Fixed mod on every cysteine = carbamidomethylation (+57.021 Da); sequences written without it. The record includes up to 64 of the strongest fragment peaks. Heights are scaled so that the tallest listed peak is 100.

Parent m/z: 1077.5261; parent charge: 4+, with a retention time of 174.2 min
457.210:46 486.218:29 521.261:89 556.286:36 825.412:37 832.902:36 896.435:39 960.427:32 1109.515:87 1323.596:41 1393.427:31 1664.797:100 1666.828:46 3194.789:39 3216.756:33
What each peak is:
457.210  internal-PLMD
486.218  b(4)+
521.261  y(5)+
825.412  b(7)+
832.902  y(16)++
896.435  b(8)+
1109.515  y(11)+
1323.596  y(13)+
1664.797  y(16)+
Interpretation: VQEEPELAFTLGDCDVIQALDLSVPLMDVGETAMVTADSK (low, 60%)
Precursor neutral mass: 4306.075 Da

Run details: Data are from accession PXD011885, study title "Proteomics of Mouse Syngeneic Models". The biological source of the sample is Mus musculus. Conditions of this sample: strain: A20; tumor type: B cell lymphoma; extract: membrane-enriched fraction. The digest was prepared with trypsin. How were the spectra acquired? On Q Exactive, using HCD.